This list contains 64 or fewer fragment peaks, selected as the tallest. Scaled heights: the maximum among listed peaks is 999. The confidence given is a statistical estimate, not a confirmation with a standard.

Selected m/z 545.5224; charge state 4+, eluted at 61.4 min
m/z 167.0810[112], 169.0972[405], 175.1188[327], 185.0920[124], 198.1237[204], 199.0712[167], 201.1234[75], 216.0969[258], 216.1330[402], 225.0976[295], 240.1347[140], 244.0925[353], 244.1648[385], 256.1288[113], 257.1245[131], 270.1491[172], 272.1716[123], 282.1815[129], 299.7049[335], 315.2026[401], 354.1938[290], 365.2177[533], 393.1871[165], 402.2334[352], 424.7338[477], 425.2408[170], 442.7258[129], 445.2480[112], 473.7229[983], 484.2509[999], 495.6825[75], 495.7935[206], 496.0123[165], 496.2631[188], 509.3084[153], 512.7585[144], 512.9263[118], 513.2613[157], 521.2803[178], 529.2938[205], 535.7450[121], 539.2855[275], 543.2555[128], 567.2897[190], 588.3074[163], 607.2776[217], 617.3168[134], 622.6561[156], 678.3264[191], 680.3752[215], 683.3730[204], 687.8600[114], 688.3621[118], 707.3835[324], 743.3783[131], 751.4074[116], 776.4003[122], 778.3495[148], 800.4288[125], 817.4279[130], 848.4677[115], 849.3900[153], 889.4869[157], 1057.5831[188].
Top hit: SKSQQQLHSPALS(ph)PAHSPAK
ID confidence: confident
Alternatives: n/a
Modified residues: phosphorylation on S13
Calculated mass: 2178.0583 Da
Intensity explained: 33%
Cleavages seen: 8 of 19
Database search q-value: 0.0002
Precursor neutral mass: 2178.060 Da
Marked peaks: b2+ at 216.1330; y3+ at 315.2026; y4+ at 402.2334; y7+ at 707.3835; y7++ at 354.1938; y5+ at 539.2855; y11-H3PO4++ at 529.2938; b2-H2O+ at 198.1237; b19+++ at 678.3264; y11-H3PO4+ at 1057.5831; y5-H2O+ at 521.2803; y5++ at 270.1491; internal-HSPA at 393.1871; b9++ iso1 at 513.2613; y9-H3PO4+ at 889.4869; b9++ at 512.7585; internal-PAL at 282.1815; b7+ at 800.4288; y8-H3PO4+ at 776.4003; b13-H3PO4++ iso1 at 688.3621; b13-H3PO4++ at 687.8600; internal-SPA at 256.1288; y9-H3PO4++ at 445.2480; y2-NH3+ at 201.1234

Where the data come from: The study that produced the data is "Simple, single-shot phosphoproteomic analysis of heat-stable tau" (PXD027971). The study covers Macaca mulatta and Rattus norvegicus. Conditions of this sample: material: dorsolateral prefrontal cortex; time: 25.3 years of age; age group: aged; extract: heat-stable fraction, TiO2 phosphopeptide enrichment. Proteolysis was carried out with trypsin. Recorded on Q Exactive.